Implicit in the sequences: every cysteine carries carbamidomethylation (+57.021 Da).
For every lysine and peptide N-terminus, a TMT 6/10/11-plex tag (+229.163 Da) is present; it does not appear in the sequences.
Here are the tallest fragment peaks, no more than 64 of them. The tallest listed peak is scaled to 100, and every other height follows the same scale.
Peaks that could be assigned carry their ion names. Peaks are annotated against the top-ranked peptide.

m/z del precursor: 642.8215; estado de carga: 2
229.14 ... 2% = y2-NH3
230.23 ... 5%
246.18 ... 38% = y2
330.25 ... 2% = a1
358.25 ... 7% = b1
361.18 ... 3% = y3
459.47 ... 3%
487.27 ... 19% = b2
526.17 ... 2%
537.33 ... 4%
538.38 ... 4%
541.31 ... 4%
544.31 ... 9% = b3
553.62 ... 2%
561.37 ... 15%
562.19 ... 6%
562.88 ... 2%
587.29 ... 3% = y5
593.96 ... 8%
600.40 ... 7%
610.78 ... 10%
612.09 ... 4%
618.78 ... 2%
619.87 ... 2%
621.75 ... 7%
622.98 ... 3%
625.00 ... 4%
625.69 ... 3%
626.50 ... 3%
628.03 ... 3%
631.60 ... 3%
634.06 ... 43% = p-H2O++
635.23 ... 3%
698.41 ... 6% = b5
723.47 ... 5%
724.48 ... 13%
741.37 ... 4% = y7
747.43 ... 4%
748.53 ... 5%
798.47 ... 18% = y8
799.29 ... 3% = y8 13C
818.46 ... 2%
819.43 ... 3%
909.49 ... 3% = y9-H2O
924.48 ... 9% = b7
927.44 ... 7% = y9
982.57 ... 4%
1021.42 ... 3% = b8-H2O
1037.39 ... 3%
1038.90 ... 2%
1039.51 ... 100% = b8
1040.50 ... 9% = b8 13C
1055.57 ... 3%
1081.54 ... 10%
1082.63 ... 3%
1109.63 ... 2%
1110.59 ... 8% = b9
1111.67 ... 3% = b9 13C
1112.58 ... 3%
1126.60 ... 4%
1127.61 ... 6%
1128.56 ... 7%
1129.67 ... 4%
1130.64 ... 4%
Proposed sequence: QEGPGPEDAR
Certainty: 0.99
Chemical formula: C50[13C]4H86N15[15N]O20
Monoisotopic mass: 1283.6309 Da
Intensity explained: 61%
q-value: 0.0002
Observed mass: 1283.628 Da
Residues the ladder does not order: P4-G5, P6-E7

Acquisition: Organism(s): Homo sapiens. Proteolysis was carried out with trypsin. Instrument: Orbitrap Fusion Lumos (fragmentation by CID). Fragment m/z values are accurate only to about 0.5.